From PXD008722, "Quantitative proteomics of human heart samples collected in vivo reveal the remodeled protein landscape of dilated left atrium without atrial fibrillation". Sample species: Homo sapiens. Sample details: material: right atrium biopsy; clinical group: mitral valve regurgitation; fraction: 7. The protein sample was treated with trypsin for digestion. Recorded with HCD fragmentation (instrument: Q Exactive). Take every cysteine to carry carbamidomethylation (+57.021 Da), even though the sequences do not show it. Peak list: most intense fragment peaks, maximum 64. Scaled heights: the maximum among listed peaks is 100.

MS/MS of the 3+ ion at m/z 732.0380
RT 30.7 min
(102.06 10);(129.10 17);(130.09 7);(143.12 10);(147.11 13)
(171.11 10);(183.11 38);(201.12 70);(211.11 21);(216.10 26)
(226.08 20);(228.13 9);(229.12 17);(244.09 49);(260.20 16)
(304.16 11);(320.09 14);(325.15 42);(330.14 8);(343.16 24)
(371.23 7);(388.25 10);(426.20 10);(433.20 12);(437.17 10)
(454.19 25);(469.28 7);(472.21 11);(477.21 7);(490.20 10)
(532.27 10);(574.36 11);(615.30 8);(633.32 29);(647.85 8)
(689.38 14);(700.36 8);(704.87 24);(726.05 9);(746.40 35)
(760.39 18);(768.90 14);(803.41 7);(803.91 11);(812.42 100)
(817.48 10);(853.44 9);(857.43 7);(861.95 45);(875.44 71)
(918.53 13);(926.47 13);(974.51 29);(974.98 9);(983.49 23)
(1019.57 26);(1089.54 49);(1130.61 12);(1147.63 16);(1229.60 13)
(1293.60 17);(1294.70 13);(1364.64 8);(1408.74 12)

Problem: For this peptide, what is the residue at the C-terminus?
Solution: K (lysine).

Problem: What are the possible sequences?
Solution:
1) EVNEVSQNFQTTKDSVQLK: near certain, 99%

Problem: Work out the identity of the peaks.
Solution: 147.11 -> y1, 260.20 -> y2, 388.25 -> y3, 574.36 -> y5, 689.38 -> y6, 817.48 -> y7, 918.53 -> y8, 1019.57 -> y9, 1147.63 -> y10, 1294.70 -> y11, 647.85 -> y11++, 1408.74 -> y12, 704.87 -> y12++, 768.90 -> y13++, 812.42 -> y14++, 861.95 -> y15++, 926.47 -> y16++, 983.49 -> y17++, 229.12 -> b2, 343.16 -> b3, 472.21 -> b4, 129.10 -> y1-H2O, 130.09 -> y1-NH3, 371.23 -> y3-NH3, 1130.61 -> y10-NH3, 760.39 -> y13-NH3++, 803.41 -> y14-H2O++, 803.91 -> y14-NH3++, 853.44 -> y15-NH3++, 974.98 -> y17-NH3++, 211.11 -> b2-H2O, 325.15 -> b3-H2O, 454.19 -> b4-H2O, 102.06 -> a1, 201.12 -> a2, 216.10 -> internal SQ, 226.08 -> internal NE-H2O, 244.09 -> internal NE, 330.14 -> internal SQN, 477.21 -> internal SQNF
Likely also present: VAGM(ox)DVELTVEER/2 at m/z 732.35, with 171.11 -> b2, 228.13 -> b3, 304.16 -> y2, 433.20 -> y3, 490.20 -> b5, 532.27 -> y4, 633.32 -> y5, 746.40 -> y6, 875.44 -> y7, 974.51 -> y8, 1089.54 -> y9, 1293.60 -> y11, 1364.64 -> y12